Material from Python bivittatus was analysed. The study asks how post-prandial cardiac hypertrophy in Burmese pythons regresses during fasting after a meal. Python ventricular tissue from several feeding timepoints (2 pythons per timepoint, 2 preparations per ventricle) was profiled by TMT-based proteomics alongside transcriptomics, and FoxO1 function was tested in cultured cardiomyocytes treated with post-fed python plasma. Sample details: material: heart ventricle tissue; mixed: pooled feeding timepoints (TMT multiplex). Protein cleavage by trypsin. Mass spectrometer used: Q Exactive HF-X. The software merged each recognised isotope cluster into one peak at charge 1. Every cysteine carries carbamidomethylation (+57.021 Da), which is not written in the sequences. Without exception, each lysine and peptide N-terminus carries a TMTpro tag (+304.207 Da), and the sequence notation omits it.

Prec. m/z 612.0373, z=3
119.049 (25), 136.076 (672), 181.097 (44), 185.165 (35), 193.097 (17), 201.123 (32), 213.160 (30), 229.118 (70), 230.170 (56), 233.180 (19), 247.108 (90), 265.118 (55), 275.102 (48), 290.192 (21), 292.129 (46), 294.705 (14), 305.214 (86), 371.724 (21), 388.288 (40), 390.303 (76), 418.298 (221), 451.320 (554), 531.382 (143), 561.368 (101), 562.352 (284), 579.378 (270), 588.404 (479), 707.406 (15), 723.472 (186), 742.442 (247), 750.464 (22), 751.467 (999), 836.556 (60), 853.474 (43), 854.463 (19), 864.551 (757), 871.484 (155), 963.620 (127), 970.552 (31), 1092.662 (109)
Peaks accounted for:
imm. Y: 136.076
internal LV-CO: 185.165
internal VE-CO: 201.123
internal LV: 213.160
internal VE: 229.118
y2^2: 290.192
internal YQ: 292.129
tag ion: 305.214
y3^2: 371.724
a1: 390.303
b1: 418.298
y1: 451.320
b2: 531.382
y2-H2O: 561.368
y2-NH3: 562.352
y2: 579.378
b3: 588.404
a4: 723.472
y3: 742.442
b4: 751.467
a5: 836.556
y4-H2O: 853.474
y4-NH3: 854.463
b5: 864.551
y4: 871.484
b6: 963.620
y5: 970.552
b7: 1092.662
Rank 1: IIGYLVEYQK (confidence 99%)
Elemental formula: C75[13C]14H142N14[15N]4O22
Precursor error: +0.2 ppm
Cleavages seen: 9 of 9
From protein: Titin (TTN, A0A9F5I8Y1)
Position in protein: 16439-16448
Organism: Python bivittatus
Neutral mass: 1833.090 Da
Order not shown by the fragments: none